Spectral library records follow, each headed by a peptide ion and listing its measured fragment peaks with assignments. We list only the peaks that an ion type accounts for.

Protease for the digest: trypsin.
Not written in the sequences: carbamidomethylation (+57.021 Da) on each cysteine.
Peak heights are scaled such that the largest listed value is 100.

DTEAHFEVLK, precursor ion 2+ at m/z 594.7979
84.045:10 [imm. E-H2O] / 84.081:34 [imm. K-NH3] / 86.097:89 [imm. L/I] / 102.055:20 [imm. E] / 110.071:30 [imm. H]
120.081:19 [imm. F] / 129.102:80 [y1-H2O] / 130.086:48 [y1-NH3] / 147.113:100 [y1] / 173.092:12 [int EA-CO]
189.087:42 [a2] / 199.071:28 [b2-H2O] / 201.087:7 [int EA] / 209.104:9 [int AH] / 217.082:26 [b2]
231.096:7 [int TE] / 242.187:6 [y2-H2O] / 260.197:35 [y2] / 328.113:29 [b3-H2O] / 346.123:17 [b3]
359.265:11 [y3] / 386.722:15 [y6++] / 422.238:18 [y7++] / 477.755:15 [y8-H2O++] / 485.210:6 [int EAHF]
486.760:11 [y8++] / 488.307:12 [y4] / 513.244:8 [int HFEV] / 526.226:9 [a5] / 537.286:20 [y9++]
554.218:16 [b5] / 585.794:18 [prec-H2O++] / 635.376:24 [y5] / 701.286:11 [b6] / 772.435:34 [y6]
830.330:33 [b7] / 843.471:27 [y7] / 929.398:35 [b8] / 972.516:20 [y8] / 1042.481:11 [b9]
Estimated confidence: high, 99%

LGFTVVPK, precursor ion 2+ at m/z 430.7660
70.066:7 [imm. P] / 72.081:9 [imm. V] / 74.061:2 [imm. T] / 84.081:7 [imm. K-NH3] / 86.097:100 [imm. L/I]
120.081:45 [imm. F] / 129.102:13 [y1-H2O] / 130.086:4 [y1-NH3] / 143.118:8 [a2] / 147.113:9 [y1]
169.134:2 [int VP-CO] / 171.113:10 [b2] / 173.129:1 [int TV-CO] / 183.113:2 [int TV-H2O] / 197.129:2 [int VP]
201.123:4 [int TV] / 221.128:3 [int FT-CO] / 226.155:5 [y2-H2O] / 244.165:39 [y2] / 249.123:2 [int FT]
288.136:2 [int GFT-H2O] / 306.145:3 [int GFT] / 330.182:2 [int FTV-H2O] / 343.235:5 [y3] / 348.193:2 [int FTV]
405.212:6 [int GFTV] / 442.303:2 [y4] / 543.349:6 [y5] / 690.417:3 [y6] / 747.440:6 [y7]
Estimated confidence: high, 99%